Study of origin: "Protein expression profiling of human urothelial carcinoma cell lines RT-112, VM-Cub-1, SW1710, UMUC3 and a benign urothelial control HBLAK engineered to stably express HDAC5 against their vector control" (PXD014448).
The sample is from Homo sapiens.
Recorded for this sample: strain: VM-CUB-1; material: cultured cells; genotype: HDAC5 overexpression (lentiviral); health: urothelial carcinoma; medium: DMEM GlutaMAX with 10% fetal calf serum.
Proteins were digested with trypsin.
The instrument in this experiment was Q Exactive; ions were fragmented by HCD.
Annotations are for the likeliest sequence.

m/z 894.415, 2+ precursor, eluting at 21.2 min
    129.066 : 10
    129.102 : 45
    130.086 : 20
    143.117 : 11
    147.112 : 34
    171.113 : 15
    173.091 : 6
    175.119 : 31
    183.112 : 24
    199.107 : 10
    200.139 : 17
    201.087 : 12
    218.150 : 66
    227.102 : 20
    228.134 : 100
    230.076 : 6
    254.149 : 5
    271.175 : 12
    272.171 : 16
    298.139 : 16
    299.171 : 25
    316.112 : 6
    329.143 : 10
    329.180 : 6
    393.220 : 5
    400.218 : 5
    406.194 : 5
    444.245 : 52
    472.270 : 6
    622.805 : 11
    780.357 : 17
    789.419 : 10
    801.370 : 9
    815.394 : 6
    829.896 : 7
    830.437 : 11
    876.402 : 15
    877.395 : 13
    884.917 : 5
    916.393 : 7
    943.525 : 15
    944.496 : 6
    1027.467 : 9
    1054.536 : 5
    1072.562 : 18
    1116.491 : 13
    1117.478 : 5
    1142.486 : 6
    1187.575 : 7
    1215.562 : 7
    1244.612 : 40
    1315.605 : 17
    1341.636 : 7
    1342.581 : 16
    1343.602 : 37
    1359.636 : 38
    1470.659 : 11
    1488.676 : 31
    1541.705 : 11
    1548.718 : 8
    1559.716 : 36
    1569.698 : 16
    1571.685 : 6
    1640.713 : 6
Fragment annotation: 147.112 (y1), 218.150 (y2), 444.245 (y4), 830.437 (y7), 943.525 (y8), 1072.562 (y9), 1244.612 (y11), 622.805 (y11++), 1359.636 (y12), 1488.676 (y13), 1559.716 (y14), 780.357 (y14++), 829.896 (y15++), 129.066 (b2), 228.134 (b3), 299.171 (b4), 1343.602 (b13), 1569.698 (b15), 129.102 (y1-H2O), 130.086 (y1-NH3), 329.180 (y3-H2O), 1341.636 (y12-H2O), 1470.659 (y13-H2O), 1541.705 (y14-H2O), 200.139 (a3), 271.175 (a4), 1315.605 (a13), 884.917 (precursor-H2O++), 143.117 (AV-CO internal), 171.113 (AV internal), 173.091 (AE-CO internal), 199.107 (EP-CO internal), 201.087 (AE internal), 227.102 (EP internal), 298.139 (PEA internal), 316.112 (AED internal)
Candidate sequences:
#1 GAVAEDGDELRTEPEAK isolated at M+1 [strong]
Modified residues: none
Elemental formula: C73H119N21O31
Theoretical neutral mass: 1785.8381 Da
Intensity explained: 75%
Bond coverage: 11 of 16
Taxon: Homo sapiens
Precursor neutral mass: 1786.815 Da (M+1 peak)